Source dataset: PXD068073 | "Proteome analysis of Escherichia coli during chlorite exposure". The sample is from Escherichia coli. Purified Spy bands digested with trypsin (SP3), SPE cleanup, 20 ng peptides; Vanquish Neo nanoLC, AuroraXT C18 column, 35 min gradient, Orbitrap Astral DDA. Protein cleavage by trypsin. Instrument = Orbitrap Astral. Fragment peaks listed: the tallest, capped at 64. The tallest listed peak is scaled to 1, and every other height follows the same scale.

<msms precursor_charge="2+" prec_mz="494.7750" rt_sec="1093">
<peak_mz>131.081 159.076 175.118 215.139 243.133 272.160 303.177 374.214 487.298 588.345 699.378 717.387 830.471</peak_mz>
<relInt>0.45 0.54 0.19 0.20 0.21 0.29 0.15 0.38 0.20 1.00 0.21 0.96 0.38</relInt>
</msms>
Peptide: SALETLAQR
Estimated confidence: 99%
Precursor mass error: +0.5 ppm | Matched intensity: 100% | Backbone bonds with an ion: 7 of 8 | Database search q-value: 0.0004 | Source protein: Small ribosomal subunit protein uS7 (rpsG, P66607) | Species: Escherichia coli | Termini: one end was not made by the enzyme | Residues whose order the peaks leave open: S1-A2
Assignments:
* 131.081 = a(2)
* 159.076 = b(2)
* 175.118 = y(1)
* 215.139 = TL internal
* 243.133 = LE internal
* 272.160 = b(3)
* 303.177 = y(2)
* 374.214 = y(3)
* 487.298 = y(4)
* 588.345 = y(5)
* 699.378 = y(6)-H2O
* 717.387 = y(6)
* 830.471 = y(7)